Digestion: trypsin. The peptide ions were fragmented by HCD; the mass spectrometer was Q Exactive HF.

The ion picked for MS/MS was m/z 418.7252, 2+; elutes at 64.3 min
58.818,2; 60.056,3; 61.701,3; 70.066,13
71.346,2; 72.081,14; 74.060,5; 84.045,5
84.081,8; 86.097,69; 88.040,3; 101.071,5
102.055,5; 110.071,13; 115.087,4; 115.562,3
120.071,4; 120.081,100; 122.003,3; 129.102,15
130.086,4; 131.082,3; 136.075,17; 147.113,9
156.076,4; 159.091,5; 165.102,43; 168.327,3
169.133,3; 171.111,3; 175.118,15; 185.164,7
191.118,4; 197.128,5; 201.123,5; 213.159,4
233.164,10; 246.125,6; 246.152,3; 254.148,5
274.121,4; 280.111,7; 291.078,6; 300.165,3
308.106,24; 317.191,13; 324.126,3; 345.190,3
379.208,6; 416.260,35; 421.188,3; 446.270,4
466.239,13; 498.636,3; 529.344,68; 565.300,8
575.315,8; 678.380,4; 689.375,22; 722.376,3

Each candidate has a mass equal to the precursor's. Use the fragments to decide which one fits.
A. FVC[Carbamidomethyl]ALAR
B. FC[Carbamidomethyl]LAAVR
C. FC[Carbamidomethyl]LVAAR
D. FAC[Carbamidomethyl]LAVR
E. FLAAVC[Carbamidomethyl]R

(C)
Matching the b and y ions to the spectrum gives 4 for A, 7 for B, 9 for C, 3 for D and 3 for E.

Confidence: very high
Peak identities:
72.081  V immonium
86.097  L/I immonium
120.081  F immonium
171.111  int VA
175.118  y1
185.164  int LV-CO
213.159  int LV
246.125  int C[Carbamidomethyl]L-CO
246.152  y2
274.121  int C[Carbamidomethyl]L
280.111  a2
300.165  y3-NH3
308.106  b2
317.191  y3
345.190  y6++
416.260  y4
421.188  b3
529.344  y5
689.375  y6